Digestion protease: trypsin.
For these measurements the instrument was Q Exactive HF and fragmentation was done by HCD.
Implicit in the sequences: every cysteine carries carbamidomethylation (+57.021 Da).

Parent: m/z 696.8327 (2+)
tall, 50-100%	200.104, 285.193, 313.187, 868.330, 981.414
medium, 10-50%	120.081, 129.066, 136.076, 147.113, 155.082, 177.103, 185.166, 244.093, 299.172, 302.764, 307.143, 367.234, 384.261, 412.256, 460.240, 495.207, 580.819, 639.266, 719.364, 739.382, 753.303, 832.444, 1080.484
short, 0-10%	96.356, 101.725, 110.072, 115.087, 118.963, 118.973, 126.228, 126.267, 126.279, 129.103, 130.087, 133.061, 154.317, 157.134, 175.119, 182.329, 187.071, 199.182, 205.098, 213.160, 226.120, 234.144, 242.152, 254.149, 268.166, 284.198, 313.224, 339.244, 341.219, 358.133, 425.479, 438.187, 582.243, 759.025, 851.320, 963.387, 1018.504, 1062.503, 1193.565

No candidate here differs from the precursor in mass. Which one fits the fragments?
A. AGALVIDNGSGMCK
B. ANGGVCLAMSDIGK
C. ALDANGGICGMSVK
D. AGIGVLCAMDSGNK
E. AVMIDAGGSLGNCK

A; AGALVIDNGSGMCK. For the b and y ions, the match counts are 15 for A, 1 for B, 1 for C, 4 for D and 2 for E.

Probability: 0.99
Annotated peaks:
129.066 → b2
129.103 → y1-18
130.087 → y1-17
147.113 → y1
185.166 → LV-28 internal
200.104 → b3
213.160 → LV internal
242.152 → GAL internal
284.198 → ALV internal
285.193 → a4
307.143 → y2
313.187 → b4
341.219 → GALV internal
384.261 → a5
412.256 → b5
438.187 → y3
495.207 → y4
582.243 → y5
639.266 → y6
753.303 → y7
868.330 → y8
981.414 → y9
1080.484 → y10
1193.565 → y11